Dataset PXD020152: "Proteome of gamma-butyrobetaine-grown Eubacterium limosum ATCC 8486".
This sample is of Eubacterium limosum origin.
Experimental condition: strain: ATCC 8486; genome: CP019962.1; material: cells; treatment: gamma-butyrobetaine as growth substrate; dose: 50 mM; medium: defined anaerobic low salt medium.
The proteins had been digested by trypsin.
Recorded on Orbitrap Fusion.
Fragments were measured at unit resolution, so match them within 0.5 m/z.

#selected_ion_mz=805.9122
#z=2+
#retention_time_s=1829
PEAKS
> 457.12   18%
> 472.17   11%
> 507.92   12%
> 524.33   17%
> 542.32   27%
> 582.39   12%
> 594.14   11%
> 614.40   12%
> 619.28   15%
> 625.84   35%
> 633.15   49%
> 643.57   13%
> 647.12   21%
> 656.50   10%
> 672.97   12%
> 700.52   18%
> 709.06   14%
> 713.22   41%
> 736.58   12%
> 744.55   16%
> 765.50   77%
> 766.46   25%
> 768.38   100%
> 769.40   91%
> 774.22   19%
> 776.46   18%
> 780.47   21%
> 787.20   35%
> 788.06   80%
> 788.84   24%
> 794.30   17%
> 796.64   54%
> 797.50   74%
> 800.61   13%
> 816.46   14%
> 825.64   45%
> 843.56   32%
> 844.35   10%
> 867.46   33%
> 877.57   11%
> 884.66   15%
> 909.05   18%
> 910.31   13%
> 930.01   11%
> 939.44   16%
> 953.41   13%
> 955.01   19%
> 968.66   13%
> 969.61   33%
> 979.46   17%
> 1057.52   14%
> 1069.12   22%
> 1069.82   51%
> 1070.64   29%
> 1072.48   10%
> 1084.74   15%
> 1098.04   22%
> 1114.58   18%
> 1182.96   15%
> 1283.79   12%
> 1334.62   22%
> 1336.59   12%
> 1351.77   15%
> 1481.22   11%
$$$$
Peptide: GELEITTVN[Deamidated]ETYLK (90%)
Mods: deamidation on N9; Chemical formula: C71H115N15O27; Calculated monoisotopic mass: 1609.8087 Da; Precursor mass error: +0.7 ppm; Matched intensity: 30%; Bonds covered: 7 of 13; From protein: Glucose-1-phosphate thymidylyltransferase (rfbA, A0AAC9QTH1); Residues: 193-206; Organism: Eubacterium limosum
Peak identities:
y6+ 768.38
y7+ 867.46
y8+ 968.66
y9+ 1069.82
y11++ 656.50
y12++ 713.22
b5+ 542.32
b6+ 643.57
b7+ 744.55
b8+ 843.56
b12+ 1351.77
b12-NH3+ 1334.62
y4+ or b5-H2O+ 524.33
precursor-H2O++ 796.64
y9+ iso1 1070.64